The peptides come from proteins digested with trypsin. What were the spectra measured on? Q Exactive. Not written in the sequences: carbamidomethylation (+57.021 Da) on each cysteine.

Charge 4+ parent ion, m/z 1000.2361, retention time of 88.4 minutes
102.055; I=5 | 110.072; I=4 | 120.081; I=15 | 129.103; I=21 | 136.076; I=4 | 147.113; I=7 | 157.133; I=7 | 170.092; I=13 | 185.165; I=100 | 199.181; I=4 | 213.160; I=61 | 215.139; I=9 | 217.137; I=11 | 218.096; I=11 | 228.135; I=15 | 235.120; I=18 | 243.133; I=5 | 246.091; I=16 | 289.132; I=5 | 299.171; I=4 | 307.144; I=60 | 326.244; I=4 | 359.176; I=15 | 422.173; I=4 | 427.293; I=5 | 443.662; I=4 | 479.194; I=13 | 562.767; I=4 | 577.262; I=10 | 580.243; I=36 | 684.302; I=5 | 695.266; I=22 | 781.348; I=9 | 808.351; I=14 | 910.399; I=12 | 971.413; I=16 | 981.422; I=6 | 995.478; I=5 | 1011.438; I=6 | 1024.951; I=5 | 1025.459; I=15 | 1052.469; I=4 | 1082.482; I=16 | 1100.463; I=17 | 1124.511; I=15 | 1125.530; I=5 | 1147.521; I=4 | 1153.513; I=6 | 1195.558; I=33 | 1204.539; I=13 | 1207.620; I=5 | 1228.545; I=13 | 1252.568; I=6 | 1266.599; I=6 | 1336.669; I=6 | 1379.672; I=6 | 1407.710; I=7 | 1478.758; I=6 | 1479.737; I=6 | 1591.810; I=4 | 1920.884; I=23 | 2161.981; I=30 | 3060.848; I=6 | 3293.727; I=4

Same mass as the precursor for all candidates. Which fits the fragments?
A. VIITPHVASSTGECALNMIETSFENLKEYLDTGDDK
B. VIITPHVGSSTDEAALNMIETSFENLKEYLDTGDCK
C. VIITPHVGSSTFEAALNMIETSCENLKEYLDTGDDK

It is B, VIITPHVGSSTDEAALNMIETSFENLKEYLDTGDCK. Matches among the b and y ions: 5 for A, 20 for B and 4 for C.

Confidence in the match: 0.99
Interpreted peaks: 147.113 is y1, 307.144 is y2, 422.173 is y3, 479.194 is y4, 580.243 is y5, 695.266 is y6, 808.351 is y7, 971.413 is y8, 1100.463 is y9, 1228.545 is y10, 1024.951 is y17^2+, 2161.981 is y18, 213.160 is b2, 326.244 is b3, 427.293 is b4, 1207.620 is b12, 1336.669 is b13, 1407.710 is b14, 1478.758 is b15, 1591.810 is b16, 129.103 is y1-H2O, 289.132 is y2-H2O, 1125.530 is b22-NH3^2+, 185.165 is a2, 215.139 is internal IT, 218.096 is internal NM-CO, 228.135 is internal LN, 235.120 is internal PH, 243.133 is internal IE, 246.091 is internal NM, 299.171 is internal ALN, 359.176 is internal LNM, 102.055 is Imm-E, 110.072 is Imm-H, 120.081 is Imm-F, 136.076 is Imm-Y